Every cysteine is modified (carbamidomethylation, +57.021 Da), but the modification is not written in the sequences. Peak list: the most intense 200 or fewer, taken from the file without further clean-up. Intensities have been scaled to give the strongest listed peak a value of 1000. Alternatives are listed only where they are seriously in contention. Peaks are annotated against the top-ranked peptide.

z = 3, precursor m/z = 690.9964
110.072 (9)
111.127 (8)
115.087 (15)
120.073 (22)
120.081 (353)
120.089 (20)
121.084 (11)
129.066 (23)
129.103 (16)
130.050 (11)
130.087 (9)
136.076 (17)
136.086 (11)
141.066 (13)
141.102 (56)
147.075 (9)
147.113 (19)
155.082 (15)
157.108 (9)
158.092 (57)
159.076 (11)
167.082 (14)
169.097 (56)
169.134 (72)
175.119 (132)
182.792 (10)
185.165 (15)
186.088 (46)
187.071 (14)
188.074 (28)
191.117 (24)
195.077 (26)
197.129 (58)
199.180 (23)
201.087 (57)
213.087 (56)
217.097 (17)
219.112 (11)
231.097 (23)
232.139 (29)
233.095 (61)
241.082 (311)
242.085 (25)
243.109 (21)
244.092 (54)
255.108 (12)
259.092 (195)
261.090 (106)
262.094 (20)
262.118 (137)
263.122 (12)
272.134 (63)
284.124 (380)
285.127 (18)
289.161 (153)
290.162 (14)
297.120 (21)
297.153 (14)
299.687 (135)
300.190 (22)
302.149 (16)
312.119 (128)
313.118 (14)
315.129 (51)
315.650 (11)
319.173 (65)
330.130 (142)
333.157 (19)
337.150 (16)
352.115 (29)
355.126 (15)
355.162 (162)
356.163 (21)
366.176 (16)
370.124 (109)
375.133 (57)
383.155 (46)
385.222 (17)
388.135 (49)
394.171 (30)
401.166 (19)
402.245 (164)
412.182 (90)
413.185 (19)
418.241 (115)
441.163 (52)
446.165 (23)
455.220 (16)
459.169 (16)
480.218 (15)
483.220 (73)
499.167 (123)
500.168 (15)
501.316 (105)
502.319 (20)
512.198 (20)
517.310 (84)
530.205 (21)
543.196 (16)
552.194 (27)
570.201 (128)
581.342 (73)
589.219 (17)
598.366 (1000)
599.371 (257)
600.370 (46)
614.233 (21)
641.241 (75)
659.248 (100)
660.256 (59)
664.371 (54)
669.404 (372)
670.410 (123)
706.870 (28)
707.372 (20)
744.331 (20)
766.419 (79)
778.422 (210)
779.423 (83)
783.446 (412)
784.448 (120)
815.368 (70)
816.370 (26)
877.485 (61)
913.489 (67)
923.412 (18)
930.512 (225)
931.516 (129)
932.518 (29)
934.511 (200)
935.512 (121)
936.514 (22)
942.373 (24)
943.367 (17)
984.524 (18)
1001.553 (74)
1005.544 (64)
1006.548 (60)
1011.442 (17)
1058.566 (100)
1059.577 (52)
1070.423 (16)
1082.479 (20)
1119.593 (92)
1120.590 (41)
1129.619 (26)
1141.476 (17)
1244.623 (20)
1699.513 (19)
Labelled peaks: 175.119 is y1 +R, 289.161 is y2 +N, 402.245 is y3 +I, 501.316 is y4 +V, 598.366 is y5 +P, 299.687 is y5^2, 669.404 is y6 +A, 783.446 is y7 +N, 930.512 is y8 +F, 1001.553 is y9 +A, 1058.566 is y10 +G, 1129.619 is y11 +A, 1244.623 is y12 +D, 706.870 is y14^2 +PA, 259.092 is b2 +EE, 388.135 is b3 +E, 659.248 is b6 +EAA, 942.373 is b9 +PAD, 1070.423 is b11 +AG, 1141.476 is b12 +A, 157.108 is y1-H2O, 158.092 is y1-NH3, 272.134 is y2-NH3, 385.222 is y3-NH3, 581.342 is y5-NH3, 766.419 is y7-NH3, 913.489 is y8-NH3, 984.524 is y9-NH3, 241.082 is b2-H2O, 370.124 is b3-H2O, 499.167 is b4-H2O, 570.201 is b5-H2O, 641.241 is b6-H2O, 231.097 is a2, 129.066 is internal AG, 141.102 is internal AP-CO, 159.076 is internal AD-CO, 169.097 is internal AP, 169.134 is internal PV-CO, 186.088 is internal NA, 187.071 is internal AD, 191.117 is internal AF-CO, 197.129 is internal PV, 201.087 is internal EA, 219.112 is internal AF, 244.092 is internal DAG, 262.118 is internal FN, 284.124 is internal PAD, 312.119 is internal EEA-H2O, 315.129 is internal ADAG, 330.130 is internal EEA, 333.157 is internal AFN, 355.162 is internal APAD, 401.166 is internal EEAA, 412.182 is internal PADAG, 459.169 is internal EEEA, 483.220 is internal PADAGA, 120.081 is F immonium, 121.084 is F immonium isotope, 242.085 is b2-H2O isotope, 263.122 is internal FN isotope, 285.127 is internal PAD isotope, 290.162 is y2 isotope, 300.190 is y5^2 isotope, 356.163 is internal APAD isotope, 413.185 is internal PADAG isotope, 500.168 is b4-H2O isotope, 502.319 is y4 isotope, 599.371 is y5 isotope, 600.370 is y5 2nd isotope, 660.256 is b6 isotope, 670.410 is y6 isotope, 707.372 is y14^2 isotope, 784.448 is y7 isotope, 931.516 is y8 isotope, 932.518 is y8 2nd isotope, 1059.577 is y10 isotope
Top hit: EEEEAAPADAGAFNAPVINR
Conf.: confident
Modified residues: none
Monoisotopic mass: 2069.9654 Da
Matched intensity: 74%

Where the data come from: Sample from Homo sapiens. The peptide ions were fragmented by HCD.